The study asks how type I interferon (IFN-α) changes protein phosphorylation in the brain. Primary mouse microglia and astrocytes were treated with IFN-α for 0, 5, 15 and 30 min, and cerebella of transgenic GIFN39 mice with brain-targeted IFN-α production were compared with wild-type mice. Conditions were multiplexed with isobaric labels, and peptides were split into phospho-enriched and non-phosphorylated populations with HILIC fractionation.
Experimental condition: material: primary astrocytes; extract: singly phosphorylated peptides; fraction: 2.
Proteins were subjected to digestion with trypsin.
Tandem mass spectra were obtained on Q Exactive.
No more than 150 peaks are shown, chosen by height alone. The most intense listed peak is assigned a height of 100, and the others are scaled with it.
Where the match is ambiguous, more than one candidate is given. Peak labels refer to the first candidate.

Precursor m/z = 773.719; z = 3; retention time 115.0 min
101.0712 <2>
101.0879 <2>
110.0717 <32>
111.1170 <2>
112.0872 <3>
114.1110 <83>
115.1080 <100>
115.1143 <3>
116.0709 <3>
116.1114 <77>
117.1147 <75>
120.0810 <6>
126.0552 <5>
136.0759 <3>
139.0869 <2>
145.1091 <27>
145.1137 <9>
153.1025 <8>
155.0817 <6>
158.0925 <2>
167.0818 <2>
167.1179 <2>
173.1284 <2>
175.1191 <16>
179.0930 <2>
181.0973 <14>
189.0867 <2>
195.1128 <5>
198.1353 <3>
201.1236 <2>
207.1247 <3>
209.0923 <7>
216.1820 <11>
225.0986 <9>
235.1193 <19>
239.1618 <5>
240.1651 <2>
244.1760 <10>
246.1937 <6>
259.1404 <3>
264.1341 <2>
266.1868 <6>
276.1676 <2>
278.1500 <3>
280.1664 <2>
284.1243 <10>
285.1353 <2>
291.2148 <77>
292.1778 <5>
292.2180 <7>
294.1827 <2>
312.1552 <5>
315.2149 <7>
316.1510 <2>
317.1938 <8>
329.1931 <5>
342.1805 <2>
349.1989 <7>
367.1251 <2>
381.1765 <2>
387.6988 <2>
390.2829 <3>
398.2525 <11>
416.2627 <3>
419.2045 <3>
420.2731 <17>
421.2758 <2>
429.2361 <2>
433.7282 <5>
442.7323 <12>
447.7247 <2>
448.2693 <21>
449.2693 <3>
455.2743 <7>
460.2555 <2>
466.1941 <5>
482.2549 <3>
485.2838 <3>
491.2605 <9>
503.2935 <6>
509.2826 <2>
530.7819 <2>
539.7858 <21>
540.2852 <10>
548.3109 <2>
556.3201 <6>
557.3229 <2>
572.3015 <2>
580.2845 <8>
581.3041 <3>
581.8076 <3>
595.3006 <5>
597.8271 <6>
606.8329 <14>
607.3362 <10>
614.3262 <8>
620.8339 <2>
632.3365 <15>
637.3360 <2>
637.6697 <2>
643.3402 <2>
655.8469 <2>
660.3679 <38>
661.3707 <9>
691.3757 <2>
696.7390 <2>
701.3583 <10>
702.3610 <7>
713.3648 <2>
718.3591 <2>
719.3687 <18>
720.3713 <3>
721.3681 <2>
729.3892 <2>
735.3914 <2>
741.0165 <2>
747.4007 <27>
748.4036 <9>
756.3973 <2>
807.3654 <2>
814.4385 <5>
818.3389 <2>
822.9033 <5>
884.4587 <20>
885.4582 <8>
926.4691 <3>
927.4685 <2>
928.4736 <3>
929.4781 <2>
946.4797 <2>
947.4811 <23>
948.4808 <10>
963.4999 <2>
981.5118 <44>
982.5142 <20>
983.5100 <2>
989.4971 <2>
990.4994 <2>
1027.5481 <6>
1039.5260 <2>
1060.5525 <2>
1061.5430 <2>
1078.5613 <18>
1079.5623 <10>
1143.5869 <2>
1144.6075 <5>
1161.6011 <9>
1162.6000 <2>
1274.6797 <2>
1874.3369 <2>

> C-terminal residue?
That is arginine (R).

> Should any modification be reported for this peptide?
Yes, it has an iTRAQ 4-plex tag on the N-terminus and phosphorylation on T10.

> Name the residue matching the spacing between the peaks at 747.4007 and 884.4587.
Observed 137.0580, residue mass 137.0589, matched to histidine (H).

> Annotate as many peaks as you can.
175.12 y1 +R; 276.17 y2 +T; 660.37 y6; 747.40 y7 +S; 884.46 y8 +H; 442.73 y8++; 981.51 y9 +P; 491.26 y9++; 1078.56 y10 +P; 539.79 y10++; 244.18 b1 +(itraq4)-V; 315.21 b2 +A; 416.26 b3 +T; 503.29 b4 +S; 632.34 b5 +E; 719.37 b6 +S; 947.48 b8 +LD; 158.09 y1-NH3; 259.14 y2-NH3; 643.34 y6-NH3; 729.39 y7-H2O; 433.73 y8-H2O++; 963.50 y9-H2O; 482.25 y9-H2O++; 1061.54 y10-NH3; 530.78 y10-H2O++; 1161.60 y11-H3PO4; 581.30 y11-H3PO4++; 1274.68 y12-H3PO4; 989.50 y19-H3PO4++; 398.25 b3-H2O; 485.28 b4-H2O; 614.33 b5-H2O; 701.36 b6-H2O; 814.44 b7-H2O; 216.18 a1; 691.38 a6; 167.12 int. PP-CO; 173.13 int. SL-CO; 189.09 int. TS; 195.11 int. PP; 201.12 int. SL; 207.12 int. PH-CO; 225.10 int. HS; 235.12 int. PH; 316.15 int. SLD; 419.20 int. PPHS; 429.24 int. SLDL; 110.07 immonium H; 112.09 immonium R-NH3; 145.11 whole tag; 114.11 reporter ion; 115.11 reporter ion; 115.11 reporter ion; 116.11 reporter ion; 117.11 reporter ion; 540.29 y10++ isotope; 581.81 y11-H3PO4++ isotope; 661.37 y6 isotope; 702.36 b6-H2O isotope; 720.37 b6 isotope; 721.37 b6 2nd isotope; 748.40 y7 isotope; 885.46 y8 isotope; 948.48 b8 isotope; 982.51 y9 isotope; 983.51 y9 2nd isotope; 1079.56 y10 isotope; 1162.60 y11-H3PO4 isotope

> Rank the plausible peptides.
(itraq4)-VATSESLDLT(ph)PPHSPSLSTR
Est. probability: 99%

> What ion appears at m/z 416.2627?
That's b3 at m/z 416.2627, in other words the first 3 residues (VAT), charge 1+.

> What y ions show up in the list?
y1, y2, y6, y7, y8, y9 and y10.

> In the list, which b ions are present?
b1, b2, b3, b4, b5, b6 and b8.